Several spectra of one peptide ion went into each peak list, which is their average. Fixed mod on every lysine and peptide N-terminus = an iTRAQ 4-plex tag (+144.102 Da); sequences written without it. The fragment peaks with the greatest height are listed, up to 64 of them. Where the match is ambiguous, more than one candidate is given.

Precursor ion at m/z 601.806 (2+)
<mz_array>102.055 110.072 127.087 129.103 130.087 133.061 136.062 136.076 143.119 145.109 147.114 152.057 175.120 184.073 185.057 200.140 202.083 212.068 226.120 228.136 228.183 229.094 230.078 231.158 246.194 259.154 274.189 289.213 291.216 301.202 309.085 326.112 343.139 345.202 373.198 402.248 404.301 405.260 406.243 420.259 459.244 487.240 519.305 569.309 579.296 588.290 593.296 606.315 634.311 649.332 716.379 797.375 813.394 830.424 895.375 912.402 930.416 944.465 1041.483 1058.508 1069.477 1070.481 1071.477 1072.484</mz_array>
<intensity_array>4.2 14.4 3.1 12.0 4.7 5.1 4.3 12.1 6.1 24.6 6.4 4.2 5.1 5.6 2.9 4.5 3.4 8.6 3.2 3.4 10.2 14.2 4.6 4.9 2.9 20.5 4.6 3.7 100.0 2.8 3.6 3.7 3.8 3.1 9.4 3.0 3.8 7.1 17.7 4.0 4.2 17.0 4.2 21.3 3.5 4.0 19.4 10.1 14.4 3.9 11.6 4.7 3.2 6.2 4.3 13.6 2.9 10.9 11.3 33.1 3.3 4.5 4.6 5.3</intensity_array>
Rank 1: NNNFYDK 99%
Molecular formula: C48[13C]6H79N13[15N]2O16
Monoisotopic mass: 1201.5971 Da
Backbone bonds with an ion: 6 of 6
Ion assignments:
291.216	y1
145.109	tag ion
569.309	y3
259.154	b1
593.296	p-NH3^2
406.243	y2
487.240	b3
634.311	b4
229.094	int. NN
912.402	b6
136.076	immonium Y
716.379	y4
944.465	y6
606.315	a4
373.198	b2
830.424	y5
231.158	a1
797.375	b5
274.189	y1-NH3
895.375	b6-NH3
459.244	a3
813.394	y5-NH3
345.202	a2

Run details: Sample organism: Plasmodium falciparum. Precursor fragmentation: HCD.